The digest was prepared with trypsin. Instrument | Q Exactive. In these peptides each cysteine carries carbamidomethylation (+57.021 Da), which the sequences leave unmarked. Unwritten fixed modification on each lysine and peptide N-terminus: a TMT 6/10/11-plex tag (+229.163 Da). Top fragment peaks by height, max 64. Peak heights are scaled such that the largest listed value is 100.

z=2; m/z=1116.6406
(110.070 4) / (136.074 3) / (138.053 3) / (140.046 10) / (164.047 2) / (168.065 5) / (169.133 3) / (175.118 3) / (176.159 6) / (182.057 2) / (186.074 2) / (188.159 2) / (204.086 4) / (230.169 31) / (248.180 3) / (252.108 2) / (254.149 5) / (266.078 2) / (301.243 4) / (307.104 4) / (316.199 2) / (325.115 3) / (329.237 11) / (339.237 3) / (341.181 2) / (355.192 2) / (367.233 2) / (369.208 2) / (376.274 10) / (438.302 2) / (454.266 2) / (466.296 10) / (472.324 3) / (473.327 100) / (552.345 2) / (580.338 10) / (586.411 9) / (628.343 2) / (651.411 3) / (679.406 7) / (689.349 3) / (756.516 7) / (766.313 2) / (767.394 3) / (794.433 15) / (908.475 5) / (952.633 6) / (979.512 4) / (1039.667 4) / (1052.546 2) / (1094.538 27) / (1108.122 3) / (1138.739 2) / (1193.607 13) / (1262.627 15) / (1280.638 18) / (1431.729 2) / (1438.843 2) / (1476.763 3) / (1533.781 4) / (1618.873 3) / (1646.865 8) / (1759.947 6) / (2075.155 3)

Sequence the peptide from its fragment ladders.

The 2+ precursor at m/z 1116.6406 corresponds to a neutral mass of 2231.267 Da.

From a start of water plus a proton (19.018), the y ions read from the C-terminal end:
y1 376.274: +357.256 = K(+229.16)
y2 473.327: +97.053 = P
y3 586.411: +113.084 = L/I
y5 756.516: +170.105 = maybe A + V, or G + L/I; order not shown
y7 952.633: +196.117 = maybe P + V; order not shown
y8 1039.667: +87.034 = S
y9 1138.739: +99.072 = V
y? 1438.843: +300.104 = maybe H + Y, or N + W; order not shown
What remains between the final y ion and the whole peptide (MH+)? 793.43 = a gap (residues unknown)

b ions, from the N-terminus, starting at a proton (1.007):
b1 329.237: +328.230 = V with the terminal +229.16
b2 466.296: +137.059 = H
b3 580.338: +114.042 = N
b4 679.406: +99.068 = V
b5 794.433: +115.027 = D
b6 908.475: +114.042 = N
b7 979.512: +71.037 = A
b8 1094.538: +115.026 = D
b9 1193.607: +99.069 = V
b10 1280.638: +87.031 = S
b12 1476.763: +196.125 = maybe P + V; order not shown
b13 1533.781: +57.018 = G
b14 1646.865: +113.084 = L/I
b15 1759.947: +113.082 = L/I
MH+ less water exceeds the last b ion by 454.32, corresponding to maybe K(+229.16) + P; order not shown

Sequence with mass gaps: VHNVDNADVS<196.125>GLLPK. Any L could be I.

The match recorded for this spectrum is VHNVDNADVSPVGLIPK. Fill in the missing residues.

The gap of 196.125 is PV, calculated 196.121.
The peptide's calculated mass is 2231.268 Da.

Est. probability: 0.99
Interpreted peaks: 473.33 y2, 230.17 tag ion, 1094.54 b8, 1280.64 b10, 1262.63 b10-H2O, 794.43 b5, 1193.61 b9, 329.24 b1, 580.34 b3, 466.30 b2, 376.27 y1, 586.41 y3, 1646.87 b14, 679.41 b4, 756.52 y5, 952.63 y7, 1759.95 b15, 908.48 b6, 254.15 int(PVG), 301.24 a1, 979.51 b7, 110.07 Imm-H, 1533.78 b13, 1039.67 y8, 651.41 a4, 767.39 b13(2+), 689.35 b11(2+), 1618.87 a14, 1108.12 precursor-NH3(2+), 1476.76 b12, 341.18 int(SPVG), 252.11 int(HN), 367.23 int(PVGL), 438.30 a2, 1138.74 y9, 1438.84 y12, 552.35 a3